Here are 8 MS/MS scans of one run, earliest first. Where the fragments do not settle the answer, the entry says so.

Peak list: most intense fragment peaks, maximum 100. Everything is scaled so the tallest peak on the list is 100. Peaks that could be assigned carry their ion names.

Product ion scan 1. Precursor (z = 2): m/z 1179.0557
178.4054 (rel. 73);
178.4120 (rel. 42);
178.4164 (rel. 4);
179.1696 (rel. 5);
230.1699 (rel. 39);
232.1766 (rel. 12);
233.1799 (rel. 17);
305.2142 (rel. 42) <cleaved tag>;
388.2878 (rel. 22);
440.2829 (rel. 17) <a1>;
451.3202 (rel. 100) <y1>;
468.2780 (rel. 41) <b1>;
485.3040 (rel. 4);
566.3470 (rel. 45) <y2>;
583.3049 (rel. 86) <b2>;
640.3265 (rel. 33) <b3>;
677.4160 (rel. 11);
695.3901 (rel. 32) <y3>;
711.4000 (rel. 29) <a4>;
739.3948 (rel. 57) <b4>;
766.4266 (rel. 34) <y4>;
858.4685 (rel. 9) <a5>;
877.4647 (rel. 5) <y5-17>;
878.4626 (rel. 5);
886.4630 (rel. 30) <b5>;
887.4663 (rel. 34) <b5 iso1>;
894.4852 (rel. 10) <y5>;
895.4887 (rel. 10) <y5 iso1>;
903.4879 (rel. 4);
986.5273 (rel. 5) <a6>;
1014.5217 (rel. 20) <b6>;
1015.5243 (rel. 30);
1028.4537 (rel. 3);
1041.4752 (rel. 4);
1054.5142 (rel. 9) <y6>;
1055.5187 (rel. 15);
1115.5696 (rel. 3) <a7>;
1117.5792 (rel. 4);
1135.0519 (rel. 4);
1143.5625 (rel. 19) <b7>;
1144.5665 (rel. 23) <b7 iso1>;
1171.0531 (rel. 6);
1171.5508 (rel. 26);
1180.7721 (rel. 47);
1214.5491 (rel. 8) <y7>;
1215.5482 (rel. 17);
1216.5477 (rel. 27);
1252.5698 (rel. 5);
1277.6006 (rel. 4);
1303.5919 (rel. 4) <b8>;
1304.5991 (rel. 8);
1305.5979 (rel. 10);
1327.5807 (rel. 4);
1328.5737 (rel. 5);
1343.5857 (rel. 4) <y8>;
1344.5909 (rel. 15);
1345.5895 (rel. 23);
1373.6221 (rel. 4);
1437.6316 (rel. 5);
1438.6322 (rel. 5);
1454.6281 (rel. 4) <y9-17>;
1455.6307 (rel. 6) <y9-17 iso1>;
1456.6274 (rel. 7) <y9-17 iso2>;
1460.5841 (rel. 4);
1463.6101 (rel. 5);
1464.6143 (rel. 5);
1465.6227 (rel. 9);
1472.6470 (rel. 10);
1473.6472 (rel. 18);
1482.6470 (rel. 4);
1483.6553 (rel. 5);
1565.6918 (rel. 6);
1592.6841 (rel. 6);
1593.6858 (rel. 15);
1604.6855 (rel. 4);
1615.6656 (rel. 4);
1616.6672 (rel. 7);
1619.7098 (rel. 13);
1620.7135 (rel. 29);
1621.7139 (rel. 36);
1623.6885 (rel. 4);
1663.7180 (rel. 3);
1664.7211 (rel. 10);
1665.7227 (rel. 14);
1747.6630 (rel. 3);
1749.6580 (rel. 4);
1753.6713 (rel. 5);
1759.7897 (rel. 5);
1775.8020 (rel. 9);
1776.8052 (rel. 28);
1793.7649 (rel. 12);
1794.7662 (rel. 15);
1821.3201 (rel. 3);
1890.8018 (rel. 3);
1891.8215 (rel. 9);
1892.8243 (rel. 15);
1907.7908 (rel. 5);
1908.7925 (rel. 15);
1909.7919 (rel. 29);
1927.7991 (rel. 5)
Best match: (+304.21)-YN(+0.98)GVFQEC(+57.02)C(+57.02)QAEDK(+304.21) (confident)
Protein match: Albumin (ALB, P02769)
Residues the ladder does not order: none

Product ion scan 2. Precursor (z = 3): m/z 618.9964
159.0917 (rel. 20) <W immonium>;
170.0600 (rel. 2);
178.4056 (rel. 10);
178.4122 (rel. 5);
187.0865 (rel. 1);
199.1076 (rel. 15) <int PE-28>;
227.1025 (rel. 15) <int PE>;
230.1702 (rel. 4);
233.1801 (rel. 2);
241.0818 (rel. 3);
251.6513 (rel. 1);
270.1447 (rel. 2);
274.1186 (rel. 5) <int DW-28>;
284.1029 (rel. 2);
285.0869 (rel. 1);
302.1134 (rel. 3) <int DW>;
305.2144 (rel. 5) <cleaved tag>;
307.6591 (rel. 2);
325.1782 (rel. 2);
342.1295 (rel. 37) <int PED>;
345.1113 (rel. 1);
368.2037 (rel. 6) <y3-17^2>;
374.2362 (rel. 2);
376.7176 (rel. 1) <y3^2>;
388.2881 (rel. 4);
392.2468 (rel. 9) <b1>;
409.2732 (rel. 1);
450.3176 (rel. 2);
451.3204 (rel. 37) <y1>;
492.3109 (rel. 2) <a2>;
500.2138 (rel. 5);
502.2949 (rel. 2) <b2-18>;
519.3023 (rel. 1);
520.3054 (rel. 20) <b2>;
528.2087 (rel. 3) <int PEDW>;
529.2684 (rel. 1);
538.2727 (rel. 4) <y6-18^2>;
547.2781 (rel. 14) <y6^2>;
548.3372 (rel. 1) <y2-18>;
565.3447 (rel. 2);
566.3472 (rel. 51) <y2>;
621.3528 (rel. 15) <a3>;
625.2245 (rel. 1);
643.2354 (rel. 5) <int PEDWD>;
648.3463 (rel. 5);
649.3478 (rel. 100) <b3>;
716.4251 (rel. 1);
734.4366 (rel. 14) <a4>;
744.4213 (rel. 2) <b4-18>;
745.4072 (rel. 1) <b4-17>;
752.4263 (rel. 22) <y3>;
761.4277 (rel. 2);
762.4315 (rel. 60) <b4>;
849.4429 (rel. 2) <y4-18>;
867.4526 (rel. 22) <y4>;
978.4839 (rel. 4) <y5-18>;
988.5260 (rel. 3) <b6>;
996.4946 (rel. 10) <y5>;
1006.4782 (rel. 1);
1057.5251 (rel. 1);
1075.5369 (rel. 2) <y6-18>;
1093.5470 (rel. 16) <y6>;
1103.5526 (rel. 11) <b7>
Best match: (+304.21)-SQELPEDWDK(+304.21) (confident)
Protein match: Protein disulfide-isomerase (P4HB, P07237)
Residues the ladder does not order: none

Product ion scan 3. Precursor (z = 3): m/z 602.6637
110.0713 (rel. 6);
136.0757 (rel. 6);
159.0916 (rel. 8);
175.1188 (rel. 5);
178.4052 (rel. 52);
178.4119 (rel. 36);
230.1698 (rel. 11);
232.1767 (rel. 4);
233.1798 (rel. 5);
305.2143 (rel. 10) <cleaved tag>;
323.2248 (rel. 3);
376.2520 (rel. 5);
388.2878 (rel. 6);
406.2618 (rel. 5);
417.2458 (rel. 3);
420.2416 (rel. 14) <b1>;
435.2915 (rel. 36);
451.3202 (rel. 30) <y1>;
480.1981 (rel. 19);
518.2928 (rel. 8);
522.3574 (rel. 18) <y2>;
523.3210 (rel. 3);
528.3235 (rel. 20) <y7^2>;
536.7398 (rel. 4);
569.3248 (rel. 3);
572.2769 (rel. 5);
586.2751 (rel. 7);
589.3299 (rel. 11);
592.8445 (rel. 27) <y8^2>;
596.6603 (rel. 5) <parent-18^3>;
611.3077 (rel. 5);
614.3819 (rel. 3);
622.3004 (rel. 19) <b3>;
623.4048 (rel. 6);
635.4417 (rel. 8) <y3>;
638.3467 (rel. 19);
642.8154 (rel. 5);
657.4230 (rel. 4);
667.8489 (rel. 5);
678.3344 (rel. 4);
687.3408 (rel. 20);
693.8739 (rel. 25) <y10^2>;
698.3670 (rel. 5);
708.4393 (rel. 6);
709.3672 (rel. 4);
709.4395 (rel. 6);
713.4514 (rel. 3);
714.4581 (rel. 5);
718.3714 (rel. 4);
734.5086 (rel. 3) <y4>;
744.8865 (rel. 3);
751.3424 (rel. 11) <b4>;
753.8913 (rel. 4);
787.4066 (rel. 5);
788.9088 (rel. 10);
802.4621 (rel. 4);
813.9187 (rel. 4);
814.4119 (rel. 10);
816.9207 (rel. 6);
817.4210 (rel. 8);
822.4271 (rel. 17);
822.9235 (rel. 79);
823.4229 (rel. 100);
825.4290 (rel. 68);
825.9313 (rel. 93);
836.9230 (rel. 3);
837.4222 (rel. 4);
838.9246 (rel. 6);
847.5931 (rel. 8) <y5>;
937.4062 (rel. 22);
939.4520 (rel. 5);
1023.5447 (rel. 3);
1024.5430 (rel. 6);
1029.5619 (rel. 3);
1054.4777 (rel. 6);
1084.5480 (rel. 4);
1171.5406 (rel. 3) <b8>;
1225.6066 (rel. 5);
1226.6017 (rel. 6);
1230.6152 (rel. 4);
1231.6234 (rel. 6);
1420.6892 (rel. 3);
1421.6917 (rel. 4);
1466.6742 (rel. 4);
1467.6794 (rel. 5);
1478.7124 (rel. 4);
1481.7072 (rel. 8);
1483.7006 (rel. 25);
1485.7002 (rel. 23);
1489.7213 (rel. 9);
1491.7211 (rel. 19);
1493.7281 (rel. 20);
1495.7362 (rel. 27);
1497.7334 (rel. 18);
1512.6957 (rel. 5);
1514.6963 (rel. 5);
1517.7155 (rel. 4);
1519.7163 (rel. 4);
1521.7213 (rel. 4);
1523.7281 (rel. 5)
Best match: (+304.21)-DSDEADLVLAK(+304.21) + a sodium ion in place of a proton (+21.982 Da) (site open) (fairly confident)
Protein match: Chromobox protein homolog 3 (CBX3, Q13185)

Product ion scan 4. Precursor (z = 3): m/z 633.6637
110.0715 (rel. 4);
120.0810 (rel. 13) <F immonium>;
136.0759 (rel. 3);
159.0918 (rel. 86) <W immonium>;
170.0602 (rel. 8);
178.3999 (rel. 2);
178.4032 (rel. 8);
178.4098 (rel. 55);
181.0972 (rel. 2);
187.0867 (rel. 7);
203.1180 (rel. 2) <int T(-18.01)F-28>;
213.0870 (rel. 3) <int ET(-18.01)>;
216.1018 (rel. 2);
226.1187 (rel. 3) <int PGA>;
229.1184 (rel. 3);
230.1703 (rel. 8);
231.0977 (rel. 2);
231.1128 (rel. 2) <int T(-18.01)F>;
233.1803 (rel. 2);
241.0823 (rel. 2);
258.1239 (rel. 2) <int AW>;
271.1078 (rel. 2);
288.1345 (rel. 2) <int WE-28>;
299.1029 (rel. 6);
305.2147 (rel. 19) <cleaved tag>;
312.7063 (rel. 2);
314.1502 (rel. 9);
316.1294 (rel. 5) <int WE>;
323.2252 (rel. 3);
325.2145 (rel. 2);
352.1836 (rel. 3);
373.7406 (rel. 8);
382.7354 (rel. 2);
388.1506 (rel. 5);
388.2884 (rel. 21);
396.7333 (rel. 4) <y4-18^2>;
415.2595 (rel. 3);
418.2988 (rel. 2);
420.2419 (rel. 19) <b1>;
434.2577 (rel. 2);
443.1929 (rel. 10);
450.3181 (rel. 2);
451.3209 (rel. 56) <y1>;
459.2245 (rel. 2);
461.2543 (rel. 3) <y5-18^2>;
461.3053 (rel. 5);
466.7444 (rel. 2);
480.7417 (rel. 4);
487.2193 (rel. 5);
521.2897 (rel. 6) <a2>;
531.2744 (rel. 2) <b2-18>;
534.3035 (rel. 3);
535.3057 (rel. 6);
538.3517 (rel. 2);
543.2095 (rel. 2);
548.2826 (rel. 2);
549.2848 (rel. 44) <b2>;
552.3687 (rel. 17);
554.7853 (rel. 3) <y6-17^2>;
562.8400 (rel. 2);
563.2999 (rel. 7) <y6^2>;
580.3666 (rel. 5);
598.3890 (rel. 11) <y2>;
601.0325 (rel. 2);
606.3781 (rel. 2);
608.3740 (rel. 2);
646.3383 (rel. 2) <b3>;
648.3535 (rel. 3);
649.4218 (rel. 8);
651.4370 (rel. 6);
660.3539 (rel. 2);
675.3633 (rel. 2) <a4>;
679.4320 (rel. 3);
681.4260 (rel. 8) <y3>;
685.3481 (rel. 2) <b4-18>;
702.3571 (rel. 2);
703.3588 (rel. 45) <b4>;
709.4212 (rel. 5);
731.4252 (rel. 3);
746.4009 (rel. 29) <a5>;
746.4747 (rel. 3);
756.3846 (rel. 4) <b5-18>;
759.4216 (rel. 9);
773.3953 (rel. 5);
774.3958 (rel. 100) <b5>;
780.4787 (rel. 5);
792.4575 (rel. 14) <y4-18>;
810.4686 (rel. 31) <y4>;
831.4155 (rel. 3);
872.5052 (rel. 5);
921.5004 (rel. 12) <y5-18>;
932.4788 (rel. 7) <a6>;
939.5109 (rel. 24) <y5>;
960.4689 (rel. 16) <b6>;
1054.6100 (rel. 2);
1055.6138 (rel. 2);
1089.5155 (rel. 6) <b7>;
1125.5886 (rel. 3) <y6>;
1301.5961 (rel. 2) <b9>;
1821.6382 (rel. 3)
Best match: (+304.21)-DEPGAWEET(-18.01)FK(+304.21) (fairly confident)
Protein match: Neutral alpha-glucosidase AB (GANAB, Q14697)
Residues the ladder does not order: none

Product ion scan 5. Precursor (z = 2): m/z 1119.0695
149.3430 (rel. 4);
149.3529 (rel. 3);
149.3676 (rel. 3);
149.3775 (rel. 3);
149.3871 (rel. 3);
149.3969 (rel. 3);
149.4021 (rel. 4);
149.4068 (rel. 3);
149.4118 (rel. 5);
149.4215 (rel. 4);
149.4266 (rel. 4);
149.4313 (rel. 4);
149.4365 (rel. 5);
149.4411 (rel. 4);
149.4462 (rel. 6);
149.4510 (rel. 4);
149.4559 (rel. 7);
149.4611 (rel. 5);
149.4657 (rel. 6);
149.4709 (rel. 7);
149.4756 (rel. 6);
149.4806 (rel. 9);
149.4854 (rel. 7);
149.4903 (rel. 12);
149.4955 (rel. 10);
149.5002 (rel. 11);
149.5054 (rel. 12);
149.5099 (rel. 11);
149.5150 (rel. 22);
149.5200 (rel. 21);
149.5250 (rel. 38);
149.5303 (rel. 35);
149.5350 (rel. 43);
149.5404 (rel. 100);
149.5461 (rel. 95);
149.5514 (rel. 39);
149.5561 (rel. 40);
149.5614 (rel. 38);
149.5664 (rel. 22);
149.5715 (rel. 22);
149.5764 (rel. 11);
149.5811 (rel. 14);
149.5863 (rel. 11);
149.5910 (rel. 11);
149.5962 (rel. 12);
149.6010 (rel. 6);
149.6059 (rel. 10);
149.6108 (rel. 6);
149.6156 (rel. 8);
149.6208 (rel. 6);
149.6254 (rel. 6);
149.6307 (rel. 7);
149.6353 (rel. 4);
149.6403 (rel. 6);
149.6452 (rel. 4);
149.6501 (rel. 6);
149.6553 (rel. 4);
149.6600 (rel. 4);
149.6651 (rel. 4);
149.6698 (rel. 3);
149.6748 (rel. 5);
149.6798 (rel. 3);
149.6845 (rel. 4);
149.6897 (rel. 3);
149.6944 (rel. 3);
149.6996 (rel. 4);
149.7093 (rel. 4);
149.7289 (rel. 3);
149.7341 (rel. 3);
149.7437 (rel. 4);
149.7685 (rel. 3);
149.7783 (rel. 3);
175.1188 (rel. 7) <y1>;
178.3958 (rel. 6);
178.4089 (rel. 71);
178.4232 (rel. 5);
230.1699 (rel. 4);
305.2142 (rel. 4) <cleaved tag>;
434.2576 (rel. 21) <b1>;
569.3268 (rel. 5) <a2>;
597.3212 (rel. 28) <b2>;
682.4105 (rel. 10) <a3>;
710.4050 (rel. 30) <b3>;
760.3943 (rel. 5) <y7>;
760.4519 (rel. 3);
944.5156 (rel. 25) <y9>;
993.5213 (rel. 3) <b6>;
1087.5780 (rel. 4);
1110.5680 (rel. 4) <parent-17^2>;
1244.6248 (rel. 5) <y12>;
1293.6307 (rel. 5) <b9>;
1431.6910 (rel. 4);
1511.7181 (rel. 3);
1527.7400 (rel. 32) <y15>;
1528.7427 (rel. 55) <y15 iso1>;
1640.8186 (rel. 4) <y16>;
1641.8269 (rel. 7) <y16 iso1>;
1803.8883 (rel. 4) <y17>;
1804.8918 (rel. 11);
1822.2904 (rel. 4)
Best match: (+304.21)-EYLPGENADALGLTGQER (leaning)

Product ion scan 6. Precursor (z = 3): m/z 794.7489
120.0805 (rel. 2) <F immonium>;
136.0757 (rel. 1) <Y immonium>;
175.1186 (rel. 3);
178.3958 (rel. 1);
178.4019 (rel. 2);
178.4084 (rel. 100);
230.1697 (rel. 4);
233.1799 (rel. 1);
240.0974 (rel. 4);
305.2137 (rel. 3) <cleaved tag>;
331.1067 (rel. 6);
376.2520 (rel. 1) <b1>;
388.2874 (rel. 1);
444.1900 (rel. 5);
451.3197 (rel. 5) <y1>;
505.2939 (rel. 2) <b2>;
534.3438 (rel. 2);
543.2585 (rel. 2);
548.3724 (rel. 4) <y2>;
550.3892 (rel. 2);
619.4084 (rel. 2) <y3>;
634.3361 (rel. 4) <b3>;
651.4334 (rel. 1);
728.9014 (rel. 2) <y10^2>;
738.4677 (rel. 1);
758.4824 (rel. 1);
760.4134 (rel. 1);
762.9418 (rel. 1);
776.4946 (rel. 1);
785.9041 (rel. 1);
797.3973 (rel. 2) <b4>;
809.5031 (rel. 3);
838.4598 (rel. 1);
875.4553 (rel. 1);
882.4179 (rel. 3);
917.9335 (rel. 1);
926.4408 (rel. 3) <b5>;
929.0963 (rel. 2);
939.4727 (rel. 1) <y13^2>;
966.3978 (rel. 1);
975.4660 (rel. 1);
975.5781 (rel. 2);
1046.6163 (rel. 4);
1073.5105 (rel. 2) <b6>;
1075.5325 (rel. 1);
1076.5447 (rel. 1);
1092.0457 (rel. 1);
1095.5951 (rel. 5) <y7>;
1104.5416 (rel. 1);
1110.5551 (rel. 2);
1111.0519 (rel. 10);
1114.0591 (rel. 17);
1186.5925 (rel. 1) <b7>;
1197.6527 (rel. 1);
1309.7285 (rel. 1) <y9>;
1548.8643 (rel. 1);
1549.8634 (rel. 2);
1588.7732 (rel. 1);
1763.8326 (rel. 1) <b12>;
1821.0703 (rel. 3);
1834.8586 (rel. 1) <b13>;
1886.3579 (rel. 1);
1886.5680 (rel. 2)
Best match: (+304.21)-AEEYEFLTPVEEAPK(+304.21) + a sodium ion in place of a proton (+21.982 Da) (site open) (fairly confident)
Protein match: Rho GDP-dissociation inhibitor 1 (ARHGDIA, P52565)

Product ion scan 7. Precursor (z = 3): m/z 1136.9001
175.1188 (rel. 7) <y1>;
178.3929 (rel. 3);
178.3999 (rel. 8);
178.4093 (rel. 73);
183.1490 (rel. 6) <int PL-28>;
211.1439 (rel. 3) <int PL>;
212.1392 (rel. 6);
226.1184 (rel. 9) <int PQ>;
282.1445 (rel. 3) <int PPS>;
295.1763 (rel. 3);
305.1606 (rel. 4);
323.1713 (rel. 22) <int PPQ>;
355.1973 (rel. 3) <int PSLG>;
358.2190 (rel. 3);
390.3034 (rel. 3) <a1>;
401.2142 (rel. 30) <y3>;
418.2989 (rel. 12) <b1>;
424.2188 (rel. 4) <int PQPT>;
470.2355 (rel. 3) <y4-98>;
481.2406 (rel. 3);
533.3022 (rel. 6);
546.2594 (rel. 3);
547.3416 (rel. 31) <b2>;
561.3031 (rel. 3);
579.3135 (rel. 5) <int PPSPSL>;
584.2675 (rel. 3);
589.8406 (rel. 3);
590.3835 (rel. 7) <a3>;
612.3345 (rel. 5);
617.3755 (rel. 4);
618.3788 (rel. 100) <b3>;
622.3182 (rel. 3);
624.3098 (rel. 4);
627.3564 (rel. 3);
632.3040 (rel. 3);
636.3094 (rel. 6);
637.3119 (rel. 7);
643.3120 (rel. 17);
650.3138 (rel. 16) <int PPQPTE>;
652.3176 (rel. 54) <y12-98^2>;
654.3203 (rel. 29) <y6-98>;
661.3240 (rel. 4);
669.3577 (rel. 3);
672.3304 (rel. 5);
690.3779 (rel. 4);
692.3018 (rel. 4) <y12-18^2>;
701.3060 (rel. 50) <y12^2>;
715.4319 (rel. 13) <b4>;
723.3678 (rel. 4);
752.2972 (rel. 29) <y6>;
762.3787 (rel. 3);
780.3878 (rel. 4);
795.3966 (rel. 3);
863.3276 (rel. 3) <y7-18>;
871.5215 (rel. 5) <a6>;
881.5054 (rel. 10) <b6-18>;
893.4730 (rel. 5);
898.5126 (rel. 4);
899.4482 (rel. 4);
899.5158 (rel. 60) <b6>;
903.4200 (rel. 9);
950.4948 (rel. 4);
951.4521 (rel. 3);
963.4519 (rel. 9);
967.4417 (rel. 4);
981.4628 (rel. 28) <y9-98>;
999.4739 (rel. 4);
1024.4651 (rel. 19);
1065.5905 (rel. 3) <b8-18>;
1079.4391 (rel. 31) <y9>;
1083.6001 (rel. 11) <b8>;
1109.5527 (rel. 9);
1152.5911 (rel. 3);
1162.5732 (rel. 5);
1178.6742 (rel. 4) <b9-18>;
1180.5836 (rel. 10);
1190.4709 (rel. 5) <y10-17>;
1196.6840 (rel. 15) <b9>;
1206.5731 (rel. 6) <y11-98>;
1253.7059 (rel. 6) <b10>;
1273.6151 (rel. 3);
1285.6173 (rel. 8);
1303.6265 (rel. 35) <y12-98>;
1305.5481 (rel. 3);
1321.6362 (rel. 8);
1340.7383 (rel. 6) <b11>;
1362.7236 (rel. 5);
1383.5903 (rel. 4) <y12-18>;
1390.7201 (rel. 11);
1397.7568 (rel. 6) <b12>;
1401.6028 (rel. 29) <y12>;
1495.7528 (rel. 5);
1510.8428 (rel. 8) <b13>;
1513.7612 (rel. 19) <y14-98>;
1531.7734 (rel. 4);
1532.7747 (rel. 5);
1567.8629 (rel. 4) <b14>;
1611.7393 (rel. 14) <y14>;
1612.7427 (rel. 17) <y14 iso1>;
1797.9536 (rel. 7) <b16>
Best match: (+304.21)-LEAPPSPSLGSGLGTEPLPPQPTEPSS(+79.97)PER (fairly confident)
Protein match: Capping protein, Arp2/3 and myosin-I linker protein 2 (CARMIL2, Q6F5E8)
Residues the ladder does not order: P5-S6, P7-S8, T15-E16, P17-L18, P19-Q21, P22-E24, P25-S27, P28-E29

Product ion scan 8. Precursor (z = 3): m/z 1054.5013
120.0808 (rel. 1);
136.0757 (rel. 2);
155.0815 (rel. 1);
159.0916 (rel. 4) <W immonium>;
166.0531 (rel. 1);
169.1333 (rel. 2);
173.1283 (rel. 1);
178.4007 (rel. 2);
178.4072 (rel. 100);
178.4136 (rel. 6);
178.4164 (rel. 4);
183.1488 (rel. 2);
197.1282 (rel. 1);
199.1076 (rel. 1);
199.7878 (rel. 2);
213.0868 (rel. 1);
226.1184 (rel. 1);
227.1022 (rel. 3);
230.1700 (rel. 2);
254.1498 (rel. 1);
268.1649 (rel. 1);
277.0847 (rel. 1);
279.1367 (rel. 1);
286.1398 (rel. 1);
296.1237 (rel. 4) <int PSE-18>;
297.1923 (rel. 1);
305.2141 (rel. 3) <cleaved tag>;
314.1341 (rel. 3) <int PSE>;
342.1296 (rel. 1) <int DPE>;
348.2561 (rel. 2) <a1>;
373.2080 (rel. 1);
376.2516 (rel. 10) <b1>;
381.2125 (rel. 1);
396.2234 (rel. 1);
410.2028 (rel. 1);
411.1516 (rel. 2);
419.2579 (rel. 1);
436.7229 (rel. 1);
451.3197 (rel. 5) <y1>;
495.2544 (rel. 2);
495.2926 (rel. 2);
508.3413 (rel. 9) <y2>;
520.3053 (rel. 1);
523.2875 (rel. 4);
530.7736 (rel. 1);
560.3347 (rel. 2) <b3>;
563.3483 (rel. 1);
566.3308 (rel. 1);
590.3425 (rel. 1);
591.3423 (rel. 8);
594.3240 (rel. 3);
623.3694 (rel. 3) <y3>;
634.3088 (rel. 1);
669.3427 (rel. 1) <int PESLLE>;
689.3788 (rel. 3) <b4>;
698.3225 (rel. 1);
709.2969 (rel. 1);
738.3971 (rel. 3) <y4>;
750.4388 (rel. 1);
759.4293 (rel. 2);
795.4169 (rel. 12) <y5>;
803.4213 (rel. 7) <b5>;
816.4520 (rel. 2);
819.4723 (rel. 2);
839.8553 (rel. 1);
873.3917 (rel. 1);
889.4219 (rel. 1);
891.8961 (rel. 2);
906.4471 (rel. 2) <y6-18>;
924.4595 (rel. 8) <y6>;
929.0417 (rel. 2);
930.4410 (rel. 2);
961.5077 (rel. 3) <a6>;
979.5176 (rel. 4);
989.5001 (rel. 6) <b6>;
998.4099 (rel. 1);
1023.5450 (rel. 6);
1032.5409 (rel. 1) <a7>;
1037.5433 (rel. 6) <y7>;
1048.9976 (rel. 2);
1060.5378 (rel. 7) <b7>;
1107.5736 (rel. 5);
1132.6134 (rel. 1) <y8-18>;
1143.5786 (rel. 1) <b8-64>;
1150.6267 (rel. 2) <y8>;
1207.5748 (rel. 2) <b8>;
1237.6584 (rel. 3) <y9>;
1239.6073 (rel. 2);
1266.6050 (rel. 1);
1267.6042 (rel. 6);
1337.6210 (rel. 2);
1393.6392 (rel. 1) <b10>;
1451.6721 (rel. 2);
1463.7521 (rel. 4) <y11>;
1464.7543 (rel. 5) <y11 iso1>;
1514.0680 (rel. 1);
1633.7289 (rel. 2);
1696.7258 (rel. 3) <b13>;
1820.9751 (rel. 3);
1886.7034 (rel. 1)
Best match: (+304.21)-APSENWAM(+15.99)EGGMDPESLLEGDDGK(+304.21) selected as M+2 (confident)
Protein match: DNA (cytosine-5)-methyltransferase 1 (DNMT1, P26358)
Residues the ladder does not order: P2-S3, E9-G10, G11-D13, P14-E15

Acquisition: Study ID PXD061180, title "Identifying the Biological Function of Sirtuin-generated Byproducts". Biological source: Homo sapiens. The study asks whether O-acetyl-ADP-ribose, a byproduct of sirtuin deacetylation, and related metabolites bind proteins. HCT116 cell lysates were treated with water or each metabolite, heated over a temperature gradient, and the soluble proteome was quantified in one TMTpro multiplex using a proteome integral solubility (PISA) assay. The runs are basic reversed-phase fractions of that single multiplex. Conditions of this sample: strain: HCT116; material: cell lysate; extract: soluble fraction after 48-58 °C heat gradient; multiplexed treatments: water control, O-acetyl-ADP-ribose, ADP-ribose, nicotinamide, NAD, AMP (1 mM each). Protein cleavage by trypsin. Recorded with HCD fragmentation (instrument: Orbitrap Fusion Lumos).